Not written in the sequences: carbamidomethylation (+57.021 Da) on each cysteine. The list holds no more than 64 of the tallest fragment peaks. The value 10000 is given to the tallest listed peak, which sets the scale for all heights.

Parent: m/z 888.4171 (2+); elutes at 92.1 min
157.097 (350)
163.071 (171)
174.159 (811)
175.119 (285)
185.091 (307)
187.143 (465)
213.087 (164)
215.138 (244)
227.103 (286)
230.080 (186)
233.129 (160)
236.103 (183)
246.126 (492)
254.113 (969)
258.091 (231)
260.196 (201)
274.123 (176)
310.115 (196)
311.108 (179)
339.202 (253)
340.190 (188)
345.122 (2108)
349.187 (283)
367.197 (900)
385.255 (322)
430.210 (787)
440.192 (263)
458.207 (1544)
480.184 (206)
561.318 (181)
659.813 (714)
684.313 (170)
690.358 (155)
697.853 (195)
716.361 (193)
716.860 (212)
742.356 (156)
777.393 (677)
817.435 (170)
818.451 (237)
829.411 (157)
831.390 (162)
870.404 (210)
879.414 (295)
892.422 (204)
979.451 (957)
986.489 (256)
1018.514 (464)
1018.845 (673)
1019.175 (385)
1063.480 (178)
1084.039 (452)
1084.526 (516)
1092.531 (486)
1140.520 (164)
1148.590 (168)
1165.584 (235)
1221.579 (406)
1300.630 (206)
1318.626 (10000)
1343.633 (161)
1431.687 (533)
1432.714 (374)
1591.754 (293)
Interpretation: SPCIPEISDSEICIR
Reliability: 99%
Not ruled out: none in contention
Theoretical neutral mass: 1774.8230 Da | Precursor error: -1.9 ppm | Backbone bonds with an ion: 11 of 14 | Observed mass: 1774.820 Da
Peak assignments: a2 at 157.10; y1 at 175.12; b2 at 185.09; int. PE at 227.10; int. CI-CO at 246.13; int. PC at 258.09; int. CI at 274.12; b3 at 345.12; a4 at 430.21; b4-H2O at 440.19; b4 at 458.21; y4 at 561.32; y11²⁺ at 659.81; b6 at 684.31; y5 at 690.36; y12²⁺ at 716.36; y12²⁺ iso1 at 716.86; y6 at 777.39; precursor-H2O²⁺ at 879.41; y7 at 892.42; y8 at 979.45; y9 at 1092.53; y10 at 1221.58; y11-H2O at 1300.63; y11 at 1318.63; y12 at 1431.69; y13 at 1591.75

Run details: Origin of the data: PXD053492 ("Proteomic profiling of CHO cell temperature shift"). Sample: Cricetulus griseus. The sample: strain: CHO-K1 (monoclonal antibody producing); material: cells; medium: SFM-II; treatment: temperature shift to 31 °C. Protein digestion was performed with trypsin. Mass spectrometer: Orbitrap Eclipse. Fragmentation method: HCD.